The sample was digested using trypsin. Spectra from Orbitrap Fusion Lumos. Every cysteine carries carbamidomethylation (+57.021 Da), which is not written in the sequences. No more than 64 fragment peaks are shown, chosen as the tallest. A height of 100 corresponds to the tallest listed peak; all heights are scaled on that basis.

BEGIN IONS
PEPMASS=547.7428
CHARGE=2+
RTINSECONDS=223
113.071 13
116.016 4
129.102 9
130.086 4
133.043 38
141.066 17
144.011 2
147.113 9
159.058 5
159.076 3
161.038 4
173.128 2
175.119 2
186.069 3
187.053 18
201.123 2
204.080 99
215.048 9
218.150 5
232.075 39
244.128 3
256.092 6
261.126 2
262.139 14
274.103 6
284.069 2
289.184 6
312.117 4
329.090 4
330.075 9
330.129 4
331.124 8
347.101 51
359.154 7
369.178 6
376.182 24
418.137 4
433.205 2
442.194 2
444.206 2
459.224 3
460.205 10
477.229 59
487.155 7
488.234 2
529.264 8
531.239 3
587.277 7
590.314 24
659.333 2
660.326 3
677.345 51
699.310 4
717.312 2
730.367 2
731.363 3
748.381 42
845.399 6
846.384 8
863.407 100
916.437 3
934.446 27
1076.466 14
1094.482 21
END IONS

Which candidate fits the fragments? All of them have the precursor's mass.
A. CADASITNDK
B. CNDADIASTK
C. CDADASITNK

Answer: A
Matched fragment ions of the b and y series: 12 for A, 2 for B and 4 for C.

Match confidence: secure
Explained peaks: y8 863.407, a2 204.080, y4 477.229, y6 677.345, b3 347.101, y7 748.381, b2 232.075, a1 133.043, y9 934.446, y3 376.182, y5 590.314, precursor 1094.482, AS-18 internal 141.066, y2 262.139, y4-17 460.205, y1 147.113, y1-18 129.102, TND internal 331.124, y8-17 846.384, b5-18 487.155, y3-17 359.154, DAS-18 internal 256.092, DAS internal 274.103, y8-18 845.399, b3-18 329.090, b4 418.137, y1-17 130.086, y4-18 459.224, y2-18 244.128, y9-18 916.437, AS internal 159.076, SI internal 201.123, y6-18 659.333, SI-28 internal 173.128, ITND internal 444.206, y7-18 730.367